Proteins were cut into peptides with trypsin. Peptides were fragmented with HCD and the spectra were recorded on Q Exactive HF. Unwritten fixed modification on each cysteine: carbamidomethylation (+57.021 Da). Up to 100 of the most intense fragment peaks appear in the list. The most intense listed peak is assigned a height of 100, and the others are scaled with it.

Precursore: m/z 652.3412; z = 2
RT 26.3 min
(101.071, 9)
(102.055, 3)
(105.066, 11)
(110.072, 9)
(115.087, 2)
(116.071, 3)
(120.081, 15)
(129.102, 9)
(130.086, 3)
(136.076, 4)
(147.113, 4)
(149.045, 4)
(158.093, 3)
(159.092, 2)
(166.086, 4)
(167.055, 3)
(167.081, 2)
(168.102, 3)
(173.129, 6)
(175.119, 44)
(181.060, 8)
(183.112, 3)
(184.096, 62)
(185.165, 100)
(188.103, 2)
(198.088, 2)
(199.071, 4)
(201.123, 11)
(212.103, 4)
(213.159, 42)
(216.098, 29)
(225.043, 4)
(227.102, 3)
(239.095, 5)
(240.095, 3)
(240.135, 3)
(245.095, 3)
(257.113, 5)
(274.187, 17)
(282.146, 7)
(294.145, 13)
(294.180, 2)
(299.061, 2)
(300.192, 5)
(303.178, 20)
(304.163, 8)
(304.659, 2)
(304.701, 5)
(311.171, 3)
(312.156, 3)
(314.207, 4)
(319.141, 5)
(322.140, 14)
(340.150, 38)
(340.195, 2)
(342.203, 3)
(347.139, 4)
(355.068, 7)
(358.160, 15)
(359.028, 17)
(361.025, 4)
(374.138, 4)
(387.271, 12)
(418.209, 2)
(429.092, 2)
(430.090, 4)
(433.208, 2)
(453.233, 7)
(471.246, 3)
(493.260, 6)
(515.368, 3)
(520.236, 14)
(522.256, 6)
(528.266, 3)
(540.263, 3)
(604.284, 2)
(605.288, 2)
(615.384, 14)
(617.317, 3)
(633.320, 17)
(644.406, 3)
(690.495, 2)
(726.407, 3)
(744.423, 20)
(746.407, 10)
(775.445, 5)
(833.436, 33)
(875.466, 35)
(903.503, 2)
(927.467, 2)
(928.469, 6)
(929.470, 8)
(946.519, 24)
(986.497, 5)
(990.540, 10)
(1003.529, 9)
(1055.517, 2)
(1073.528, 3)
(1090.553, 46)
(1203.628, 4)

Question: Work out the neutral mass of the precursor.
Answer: It comes to 1302.668 Da, via (m/z − 1.00728) × 2.

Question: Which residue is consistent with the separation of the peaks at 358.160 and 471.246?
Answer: The gap comes to 113.086. The residue that fits is leucine or isoleucine (L/I), residue mass 113.084.

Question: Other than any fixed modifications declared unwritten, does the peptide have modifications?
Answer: Yes, specifically succinylation on K2.

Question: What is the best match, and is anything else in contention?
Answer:
- EK[Succinyl]LSILSEER 99%

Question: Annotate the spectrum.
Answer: {"a1": 102.06, "y1-NH3": 158.09, "y1": 175.12, "y2": 304.16, "internal LSI": 314.21, "b2-H2O": 340.15, "b2": 358.16, "y3": 433.21, "b3-H2O": 453.23, "b3": 471.25, "y4": 520.24, "b4-H2O": 540.26, "y5": 633.32, "y6": 746.41, "y7": 833.44, "y8": 946.52}

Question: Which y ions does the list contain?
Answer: y1, y2, y3, y4, y5, y6, y7 and y8.

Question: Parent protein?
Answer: Spectrin alpha chain, non-erythrocytic 1 (Sptan1, P16546), residues 440 to 449.